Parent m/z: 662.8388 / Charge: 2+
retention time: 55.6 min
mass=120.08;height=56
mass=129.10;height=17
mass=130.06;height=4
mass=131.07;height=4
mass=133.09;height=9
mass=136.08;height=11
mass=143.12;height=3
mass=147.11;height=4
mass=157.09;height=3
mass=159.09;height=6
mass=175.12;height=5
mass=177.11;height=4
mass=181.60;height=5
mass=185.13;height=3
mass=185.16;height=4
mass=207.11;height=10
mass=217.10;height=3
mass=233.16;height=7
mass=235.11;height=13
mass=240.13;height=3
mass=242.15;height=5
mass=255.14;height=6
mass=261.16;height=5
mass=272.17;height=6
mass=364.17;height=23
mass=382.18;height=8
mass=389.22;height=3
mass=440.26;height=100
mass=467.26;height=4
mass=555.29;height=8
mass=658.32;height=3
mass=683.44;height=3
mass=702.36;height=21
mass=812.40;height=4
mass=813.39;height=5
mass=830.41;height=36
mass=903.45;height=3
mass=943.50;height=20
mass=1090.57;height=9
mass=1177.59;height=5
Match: FSFLQFDPAPR, probability 0.99
Modified residues: none
Calculated monoisotopic mass: 1323.6612 Da
Intensity explained: 79%
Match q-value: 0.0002
Measured neutral mass: 1323.663 Da
Explained peaks:
  120.08 imm. F
  175.12 y1
  207.11 a2
  217.10 b2-H2O
  233.16 internal FL-CO
  235.11 b2
  242.15 internal LQ
  255.14 y2-NH3
  261.16 internal FL
  272.17 y2
  364.17 b3-H2O
  382.18 b3
  389.22 internal FLQ
  440.26 y4
  555.29 y5
  702.36 y6
  812.40 y7-H2O
  813.39 y7-NH3
  830.41 y7
  943.50 y8
  1090.57 y9
  1177.59 y10

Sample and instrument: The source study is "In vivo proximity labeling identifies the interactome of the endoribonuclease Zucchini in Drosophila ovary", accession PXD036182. Sample source (organism): Drosophila melanogaster. Experimental condition: material: ovary; extract: streptavidin-enriched biotinylated peptides. Cleaved with trypsin. Fragmentation: HCD; instrument: Orbitrap Eclipse.